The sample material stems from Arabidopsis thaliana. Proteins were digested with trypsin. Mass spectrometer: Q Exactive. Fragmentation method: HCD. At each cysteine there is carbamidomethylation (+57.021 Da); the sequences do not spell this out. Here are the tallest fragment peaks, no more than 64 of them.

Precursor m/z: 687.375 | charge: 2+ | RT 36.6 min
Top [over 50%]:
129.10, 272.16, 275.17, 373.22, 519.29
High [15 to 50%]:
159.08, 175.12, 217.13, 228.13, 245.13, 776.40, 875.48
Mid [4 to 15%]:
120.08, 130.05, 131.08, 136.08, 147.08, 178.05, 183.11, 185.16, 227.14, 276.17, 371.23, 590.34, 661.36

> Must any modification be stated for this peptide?
Modifications to report: none.

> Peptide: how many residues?
Residue count: 13.

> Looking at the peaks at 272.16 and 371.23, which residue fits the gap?
The interval measures 99.07 and matches valine (V), residue mass 99.07.

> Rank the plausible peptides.
1. SAIVQVDAAPFKQ: 99%

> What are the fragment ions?
120.08 imm F; 130.05 y1-17; 131.08 a2; 147.08 y1; 159.08 b2; 217.13 int PF-28; 228.13 int VQ; 245.13 int PF; 272.16 b3; 275.17 y2; 276.17 int FK; 371.23 b4; 373.22 int PFK; 519.29 y4; 590.34 y5; 661.36 y6; 776.40 y7

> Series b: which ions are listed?
b2, b3 and b4.